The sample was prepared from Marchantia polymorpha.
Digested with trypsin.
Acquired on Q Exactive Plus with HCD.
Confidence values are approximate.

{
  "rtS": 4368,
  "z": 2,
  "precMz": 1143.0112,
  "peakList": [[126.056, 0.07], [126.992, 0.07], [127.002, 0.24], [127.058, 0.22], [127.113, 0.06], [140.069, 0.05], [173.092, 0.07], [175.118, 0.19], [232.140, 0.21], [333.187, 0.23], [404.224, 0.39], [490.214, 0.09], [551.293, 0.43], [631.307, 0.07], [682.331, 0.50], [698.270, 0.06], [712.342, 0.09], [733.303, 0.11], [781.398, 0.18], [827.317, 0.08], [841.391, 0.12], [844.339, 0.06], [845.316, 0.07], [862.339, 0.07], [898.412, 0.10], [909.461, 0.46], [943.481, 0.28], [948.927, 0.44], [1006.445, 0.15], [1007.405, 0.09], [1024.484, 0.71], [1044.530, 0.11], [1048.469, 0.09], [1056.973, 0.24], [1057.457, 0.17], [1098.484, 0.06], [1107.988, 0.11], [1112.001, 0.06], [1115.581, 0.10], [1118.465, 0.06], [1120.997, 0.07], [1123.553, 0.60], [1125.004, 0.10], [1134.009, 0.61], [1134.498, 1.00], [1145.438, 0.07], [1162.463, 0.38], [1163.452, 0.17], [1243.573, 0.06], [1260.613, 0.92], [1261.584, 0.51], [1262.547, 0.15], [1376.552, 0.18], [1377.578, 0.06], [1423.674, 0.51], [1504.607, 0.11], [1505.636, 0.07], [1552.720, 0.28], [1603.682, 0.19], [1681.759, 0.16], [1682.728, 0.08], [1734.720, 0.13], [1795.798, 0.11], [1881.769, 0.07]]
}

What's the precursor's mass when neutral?
Multiplying (m/z − 1.00728) by 2 gives a neutral mass of 2284.008 Da.

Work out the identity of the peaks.
y1+ +R (175.12), y2+ +G (232.14), y3+ +T (333.19), y4+ +A (404.22), y5+ +F (551.29), y6+ +M (682.33), y7+ +V (781.40), y8+ +Q (909.46), y9+ +D (1024.48), y10+ +V (1123.55), y11+ +H (1260.61), y12+ +Y (1423.67), y12++ (712.34), y13+ +E (1552.72), y14+ +E (1681.76), y14++ (841.39), y15+ +N (1795.80), y15++ (898.41), y16++ +T (948.93), y17++ +D (1006.45), y18++ +T (1056.97), b2+ +AT (173.09), b5+ +TDT (490.21), b7+ +NE (733.30), b8+ +E (862.34), b10+ +YH (1162.46), b12+ +VD (1376.55), b13+ +Q (1504.61), b14+ +V (1603.68), b15+ +M (1734.72), b16+ +F (1881.77), y11-NH3+ (1243.57), y19-H2O++ (1098.48), b8-H2O+ (844.34), b8-NH3+ (845.32), b9-H2O+ (1007.41), b10-NH3+ (1145.44), parent-H2O++ (1134.01), parent-NH3++ (1134.50)

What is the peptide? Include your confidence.
ATTDTNEEYHVDQVMFATGR
Probability: 0.99

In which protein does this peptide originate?
Glutathione reductase (Mp_1g25390, A0AAF6AU61), residues 271 to 290; it is shared, with other genes numbering 1.

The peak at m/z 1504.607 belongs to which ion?
mz=1504.607; ion=b13+; description=the first 13 residues (ATTDTNEEYHVDQ), charge 1+